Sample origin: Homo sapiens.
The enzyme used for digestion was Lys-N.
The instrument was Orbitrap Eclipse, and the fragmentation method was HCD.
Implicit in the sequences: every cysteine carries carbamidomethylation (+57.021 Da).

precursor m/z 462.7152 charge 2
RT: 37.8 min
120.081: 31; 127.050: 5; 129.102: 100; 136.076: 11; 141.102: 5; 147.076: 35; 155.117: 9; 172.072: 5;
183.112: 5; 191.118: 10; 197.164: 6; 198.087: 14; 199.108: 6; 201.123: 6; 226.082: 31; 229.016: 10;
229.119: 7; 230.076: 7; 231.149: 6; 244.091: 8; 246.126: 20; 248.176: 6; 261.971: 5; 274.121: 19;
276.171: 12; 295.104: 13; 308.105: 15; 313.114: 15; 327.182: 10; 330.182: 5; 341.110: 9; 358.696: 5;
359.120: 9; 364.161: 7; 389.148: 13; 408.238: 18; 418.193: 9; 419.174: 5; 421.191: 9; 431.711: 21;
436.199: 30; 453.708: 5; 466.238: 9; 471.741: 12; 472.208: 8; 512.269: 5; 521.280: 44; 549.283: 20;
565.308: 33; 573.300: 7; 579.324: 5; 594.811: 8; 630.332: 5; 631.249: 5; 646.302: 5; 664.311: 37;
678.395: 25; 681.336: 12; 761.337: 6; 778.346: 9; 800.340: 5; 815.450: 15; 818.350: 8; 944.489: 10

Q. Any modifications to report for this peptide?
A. No, there is none to report.

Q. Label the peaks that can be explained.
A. {"120.081": "Imm-F", "147.076": "y2", "244.091": "y3-NH3", "248.176": "a2", "276.171": "b2", "359.120": "y4-NH3", "389.148": "internal CLD", "418.193": "b7(2+)", "419.174": "b3-NH3", "421.191": "internal FCL", "436.199": "b3", "453.708": "precursor-H2O(2+)", "472.208": "y5-NH3", "549.283": "b4", "631.249": "y6-H2O", "646.302": "b5-H2O", "664.311": "b5", "761.337": "b6-NH3", "778.346": "b6", "818.350": "b7-NH3"}

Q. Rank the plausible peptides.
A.
- KFCLDNGA - 99%
Further peaks fit a co-eluting peptide: KAFPEHLYQRV (3+, m/z 463.25): y4 565.308, b5 573.300, y5 678.395, y6 815.450, y7 944.489